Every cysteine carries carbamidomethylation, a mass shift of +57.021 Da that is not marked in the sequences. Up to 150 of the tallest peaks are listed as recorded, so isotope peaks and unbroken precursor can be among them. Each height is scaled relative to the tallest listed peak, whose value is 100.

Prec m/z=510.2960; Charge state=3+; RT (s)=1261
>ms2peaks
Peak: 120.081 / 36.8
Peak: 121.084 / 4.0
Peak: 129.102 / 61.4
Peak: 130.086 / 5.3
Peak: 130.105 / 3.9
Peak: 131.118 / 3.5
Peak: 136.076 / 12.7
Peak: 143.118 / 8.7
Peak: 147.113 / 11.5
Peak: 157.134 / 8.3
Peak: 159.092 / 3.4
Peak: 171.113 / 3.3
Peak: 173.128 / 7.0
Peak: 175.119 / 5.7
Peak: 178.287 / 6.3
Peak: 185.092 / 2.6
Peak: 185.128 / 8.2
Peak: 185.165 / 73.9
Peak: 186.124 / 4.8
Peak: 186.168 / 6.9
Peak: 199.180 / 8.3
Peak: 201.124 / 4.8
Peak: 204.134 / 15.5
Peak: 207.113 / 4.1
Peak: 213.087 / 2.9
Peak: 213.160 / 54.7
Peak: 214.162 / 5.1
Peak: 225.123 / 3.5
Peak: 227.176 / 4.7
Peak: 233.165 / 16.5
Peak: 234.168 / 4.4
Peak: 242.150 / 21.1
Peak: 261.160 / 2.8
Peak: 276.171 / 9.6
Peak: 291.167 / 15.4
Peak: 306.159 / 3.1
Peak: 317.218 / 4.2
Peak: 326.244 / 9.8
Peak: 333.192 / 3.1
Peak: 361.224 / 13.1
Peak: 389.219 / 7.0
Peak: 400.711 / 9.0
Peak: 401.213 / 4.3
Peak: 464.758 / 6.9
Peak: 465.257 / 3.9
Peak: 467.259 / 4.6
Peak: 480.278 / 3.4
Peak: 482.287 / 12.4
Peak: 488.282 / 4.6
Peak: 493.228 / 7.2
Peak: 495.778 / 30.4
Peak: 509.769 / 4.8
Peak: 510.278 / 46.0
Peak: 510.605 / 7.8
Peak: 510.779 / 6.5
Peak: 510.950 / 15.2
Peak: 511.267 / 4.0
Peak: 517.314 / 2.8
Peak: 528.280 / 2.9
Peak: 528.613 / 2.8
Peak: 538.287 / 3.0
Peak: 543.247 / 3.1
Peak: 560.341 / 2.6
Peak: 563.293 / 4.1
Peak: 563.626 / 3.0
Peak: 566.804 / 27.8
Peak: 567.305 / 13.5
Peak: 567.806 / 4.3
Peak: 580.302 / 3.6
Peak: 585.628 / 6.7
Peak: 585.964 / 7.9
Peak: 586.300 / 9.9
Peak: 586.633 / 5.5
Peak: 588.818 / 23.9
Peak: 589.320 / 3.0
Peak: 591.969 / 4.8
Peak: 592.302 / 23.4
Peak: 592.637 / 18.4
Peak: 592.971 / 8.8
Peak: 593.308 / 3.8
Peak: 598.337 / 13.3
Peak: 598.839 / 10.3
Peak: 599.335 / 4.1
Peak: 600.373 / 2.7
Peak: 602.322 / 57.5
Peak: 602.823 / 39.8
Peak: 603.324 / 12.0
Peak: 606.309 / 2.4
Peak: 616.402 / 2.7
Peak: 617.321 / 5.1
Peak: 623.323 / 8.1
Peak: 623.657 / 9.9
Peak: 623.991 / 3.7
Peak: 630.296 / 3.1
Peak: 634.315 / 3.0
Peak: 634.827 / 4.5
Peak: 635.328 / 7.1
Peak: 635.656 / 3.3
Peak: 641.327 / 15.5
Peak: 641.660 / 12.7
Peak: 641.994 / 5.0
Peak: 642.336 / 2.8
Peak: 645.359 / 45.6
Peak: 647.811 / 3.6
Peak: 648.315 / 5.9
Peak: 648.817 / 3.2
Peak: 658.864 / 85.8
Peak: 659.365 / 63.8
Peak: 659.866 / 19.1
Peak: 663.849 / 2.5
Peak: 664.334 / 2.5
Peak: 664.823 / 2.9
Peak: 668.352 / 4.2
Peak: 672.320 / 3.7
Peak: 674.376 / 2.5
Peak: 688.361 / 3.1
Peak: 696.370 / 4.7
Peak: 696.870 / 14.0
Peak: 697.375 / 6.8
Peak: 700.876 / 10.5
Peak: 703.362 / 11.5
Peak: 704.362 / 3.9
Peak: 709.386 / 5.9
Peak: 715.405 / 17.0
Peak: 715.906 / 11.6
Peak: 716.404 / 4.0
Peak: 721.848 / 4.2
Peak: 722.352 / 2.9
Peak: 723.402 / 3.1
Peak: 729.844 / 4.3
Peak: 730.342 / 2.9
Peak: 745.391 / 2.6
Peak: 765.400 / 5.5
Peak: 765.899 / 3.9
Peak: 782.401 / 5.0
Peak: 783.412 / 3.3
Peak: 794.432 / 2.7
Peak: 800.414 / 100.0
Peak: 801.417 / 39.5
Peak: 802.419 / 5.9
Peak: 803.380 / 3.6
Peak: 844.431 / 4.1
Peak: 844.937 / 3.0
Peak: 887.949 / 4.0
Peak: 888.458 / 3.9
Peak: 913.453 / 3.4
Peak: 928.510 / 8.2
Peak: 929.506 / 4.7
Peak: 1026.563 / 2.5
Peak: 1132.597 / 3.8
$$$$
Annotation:
147.113  y1 +K
204.134  y2 +G
291.167  y3 +S
493.228  y5 +SD
606.309  y6 +L
703.362  y7 +P
800.414  y8 +P
400.711  y8^2
928.510  y9 +K
464.758  y9^2
538.287  y10^2 +F
1132.597  y11 +G
566.804  y11^2
602.322  y12^2 +A
658.864  y13^2 +L
715.405  y14^2 +L
213.160  b2 +VL
326.244  b3 +L
129.102  y1-H2O
130.086  y1-NH3
186.124  y2-H2O
782.401  y8-H2O
185.165  a2
157.134  int LA-CO
173.128  int LS-CO
185.128  int LA
199.180  int LL-CO
201.124  int LS
227.176  int LL
242.150  int LAG
276.171  int FK
333.192  int GFK
389.219  int LAGF
120.081  Imm-F
121.084  Imm-F isotope
130.105  y1-H2O isotope
186.168  a2 isotope
214.162  b2 isotope
401.213  y8^2 isotope
465.257  y9^2 isotope
567.305  y11^2 isotope
567.806  y11^2 2nd isotope
602.823  y12^2 isotope
603.324  y12^2 2nd isotope
659.365  y13^2 isotope
659.866  y13^2 2nd isotope
704.362  y7 isotope
715.906  y14^2 isotope
716.404  y14^2 2nd isotope
801.417  y8 isotope
802.419  y8 2nd isotope
929.506  y9 isotope
Putative IDs:
1) VLLAGFKPPLSDSGK, probability 0.99
Molecular formula: C71H117N17O20 | Precursor mass error: +0.1 ppm | Bonds covered: 13 of 14 | Species: Mus musculus | Stretches of unproven order: S11-D12

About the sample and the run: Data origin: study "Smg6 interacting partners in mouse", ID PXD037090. The origin of the sample is Mus musculus. The sample: material: chromatoid body from testis; genotype: Smg6 germ-cell conditional knockout (Ngn3-Cre); extract: DDX4 immunoprecipitation (chromatoid body isolation). The protease here was trypsin. Instrument: LTQ Orbitrap Elite; fragmentation: HCD.